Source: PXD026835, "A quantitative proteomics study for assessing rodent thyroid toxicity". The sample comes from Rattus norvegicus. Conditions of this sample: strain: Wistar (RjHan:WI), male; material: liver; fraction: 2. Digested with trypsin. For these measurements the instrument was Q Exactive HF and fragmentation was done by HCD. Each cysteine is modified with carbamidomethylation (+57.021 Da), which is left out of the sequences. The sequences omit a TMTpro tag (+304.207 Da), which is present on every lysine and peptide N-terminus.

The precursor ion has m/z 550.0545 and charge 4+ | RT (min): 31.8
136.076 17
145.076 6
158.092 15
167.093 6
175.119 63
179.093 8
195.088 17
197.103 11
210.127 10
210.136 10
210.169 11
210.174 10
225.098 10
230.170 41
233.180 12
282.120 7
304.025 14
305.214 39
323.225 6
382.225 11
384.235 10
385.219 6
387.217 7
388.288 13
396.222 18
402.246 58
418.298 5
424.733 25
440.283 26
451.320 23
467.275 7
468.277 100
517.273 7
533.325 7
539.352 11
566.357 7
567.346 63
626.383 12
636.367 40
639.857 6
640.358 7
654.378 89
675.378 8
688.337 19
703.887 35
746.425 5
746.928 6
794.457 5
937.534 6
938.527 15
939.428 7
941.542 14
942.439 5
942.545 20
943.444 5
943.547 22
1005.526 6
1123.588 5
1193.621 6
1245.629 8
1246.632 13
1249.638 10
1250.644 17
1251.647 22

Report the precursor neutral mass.
Result 2196.189 Da; calc: (m/z − 1.00728) × 4.

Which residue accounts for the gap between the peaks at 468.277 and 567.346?
The gap amounts to 99.069; the matching residue is valine (V) at residue mass 99.068.

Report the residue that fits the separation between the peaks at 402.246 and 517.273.
The spacing of 115.027 matches aspartate (D), whose residue mass is 115.027.

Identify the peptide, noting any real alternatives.
YVSHGATGKGNDQVR, probability 99%

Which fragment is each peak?
468.277 [b1]; 654.378 [b3]; 175.119 [y1]; 567.346 [b2]; 402.246 [y3]; 636.367 [b3-18]; 305.214 [cleaved tag]; 703.887 [y11(2+)]; 440.283 [a1]; 424.733 [b5(2+)]; 688.337 [y6]; 396.222 [b4(2+)]; 195.088 [internal-HG]; 136.076 [imm Y]; 158.092 [y1-17]; 626.383 [a3]; 539.352 [a2]; 197.103 [internal-SH-28]; 384.235 [y3-18]; 225.098 [internal-SH]; 675.378 [y10(2+)]; 282.120 [internal-SHG]; 387.217 [b4-18(2+)]; 517.273 [y4]; 640.358 [y9(2+) iso1]; 746.928 [b9-17(2+)]; 167.093 [internal-HG-28]; 639.857 [y9(2+)]; 385.219 [y3-17]; 746.425 [b9-18(2+)]